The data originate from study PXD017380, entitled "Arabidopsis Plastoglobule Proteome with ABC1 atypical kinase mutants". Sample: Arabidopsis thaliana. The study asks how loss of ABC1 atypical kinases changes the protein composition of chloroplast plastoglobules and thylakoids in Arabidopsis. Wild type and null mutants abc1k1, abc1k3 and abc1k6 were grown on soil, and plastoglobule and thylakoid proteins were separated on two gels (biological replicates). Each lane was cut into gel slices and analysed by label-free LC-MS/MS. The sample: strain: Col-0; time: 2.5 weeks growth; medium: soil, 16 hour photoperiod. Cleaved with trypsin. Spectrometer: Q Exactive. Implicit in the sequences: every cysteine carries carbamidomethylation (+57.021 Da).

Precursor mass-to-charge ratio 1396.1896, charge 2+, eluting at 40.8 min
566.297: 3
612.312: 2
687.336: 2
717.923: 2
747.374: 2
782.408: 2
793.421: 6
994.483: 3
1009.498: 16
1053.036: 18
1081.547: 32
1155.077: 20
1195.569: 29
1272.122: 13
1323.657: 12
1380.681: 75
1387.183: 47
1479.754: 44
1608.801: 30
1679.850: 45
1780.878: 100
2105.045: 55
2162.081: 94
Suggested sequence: FTSFFGPNITAEVGKGESENLYEVR
Confidence: confident, 99%
Mass error: +5.2 ppm | Neutral mass: 2790.365 Da | Order not shown by the fragments: F1-T2, S3-F4, P7-I9, G16-E17, S18-E19, N20-L21, Y22-R25
Identified fragments:
1780.878: y16
2162.081: y20
1380.681: y12
2105.045: y19
1387.183: precursor-H2O++
1679.850: y15
1479.754: y13
1081.547: y20++
1608.801: y14
1195.569: y10
1155.077: y21++
1053.036: y19++
1009.498: y8
1272.122: y23++
1323.657: y11
793.421: y6
566.297: y4
994.483: b9-NH3